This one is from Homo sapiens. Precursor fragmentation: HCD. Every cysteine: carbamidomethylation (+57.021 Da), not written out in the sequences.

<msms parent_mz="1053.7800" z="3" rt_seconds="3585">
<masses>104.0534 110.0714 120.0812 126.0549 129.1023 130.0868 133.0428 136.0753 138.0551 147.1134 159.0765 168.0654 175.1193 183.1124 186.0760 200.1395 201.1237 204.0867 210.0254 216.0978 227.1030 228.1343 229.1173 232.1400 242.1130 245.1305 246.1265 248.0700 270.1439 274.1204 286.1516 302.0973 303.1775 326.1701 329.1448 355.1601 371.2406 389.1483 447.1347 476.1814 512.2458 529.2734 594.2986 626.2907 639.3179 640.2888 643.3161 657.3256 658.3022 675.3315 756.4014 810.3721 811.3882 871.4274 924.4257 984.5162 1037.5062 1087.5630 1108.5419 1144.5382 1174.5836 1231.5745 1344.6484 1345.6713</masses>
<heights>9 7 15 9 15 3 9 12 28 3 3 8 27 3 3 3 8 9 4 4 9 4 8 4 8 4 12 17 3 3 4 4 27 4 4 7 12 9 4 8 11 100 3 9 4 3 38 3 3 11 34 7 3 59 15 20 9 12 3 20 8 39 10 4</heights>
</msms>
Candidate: [Carbamyl]-TSTNICELCTCGDEMLSCIDLNPEQR (confidence 90%)
PTMs: carbamylation on the N-terminus
Calculated mass: 3158.3083 Da
Mass error: +3.1 ppm
Intensity explained: 68%
Bonds covered: 10 of 25
Identified fragments: y4 at 529.2734, y7 at 871.4274, y10 at 1231.5745, y5 at 643.3161, y6 at 756.4014, y2 at 303.1775, y1 at 175.1193, y9 at 1144.5382, y8 at 984.5162, int SC at 248.0700, int IC-CO at 246.1265, y4-NH3 at 512.2458, y11 at 1344.6484, int PE at 227.1030, y5-NH3 at 626.2907, int CID at 389.1483, immonium M at 104.0534, immonium C(cam) at 133.0428, int SCID at 476.1814, int ID at 229.1173, int LS at 201.1237, int PEQ at 355.1601, int NI at 228.1343, y2-NH3 at 286.1516, int GDE at 302.0973, int TN at 216.0978, int ML at 245.1305, int NI-CO at 200.1395, int LS-H2O at 183.1124, int IC at 274.1204